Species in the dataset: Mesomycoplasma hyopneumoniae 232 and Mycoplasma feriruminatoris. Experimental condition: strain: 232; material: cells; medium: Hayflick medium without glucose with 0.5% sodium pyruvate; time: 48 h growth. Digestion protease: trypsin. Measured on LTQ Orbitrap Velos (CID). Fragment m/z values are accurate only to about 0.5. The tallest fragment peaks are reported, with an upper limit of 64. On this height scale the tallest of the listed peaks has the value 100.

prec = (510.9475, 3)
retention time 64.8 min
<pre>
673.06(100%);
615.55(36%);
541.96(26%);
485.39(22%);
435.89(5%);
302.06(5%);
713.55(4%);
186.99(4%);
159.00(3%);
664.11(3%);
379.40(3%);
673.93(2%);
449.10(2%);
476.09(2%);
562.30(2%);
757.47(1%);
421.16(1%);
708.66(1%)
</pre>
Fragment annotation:
757.47,y7
435.89,y8²⁺ +I
485.39,y9²⁺ +V
541.96,y10²⁺ +I
615.55,y11²⁺ +F
673.06,y12²⁺ +D
186.99,b2 +DA
302.06,b3 +D
449.10,b4 +F
562.30,b5 +I
159.00,a2
Sequence: DADFIVITAGRPQK (secure)
PTMs: none
Theoretical neutral mass: 1529.8202 Da
Precursor mass error: +0.3 ppm
Matched intensity: 93%
Cleavages seen: 6 of 13
Taxon: Mesomycoplasma hyopneumoniae
Neutral mass: 1529.821 Da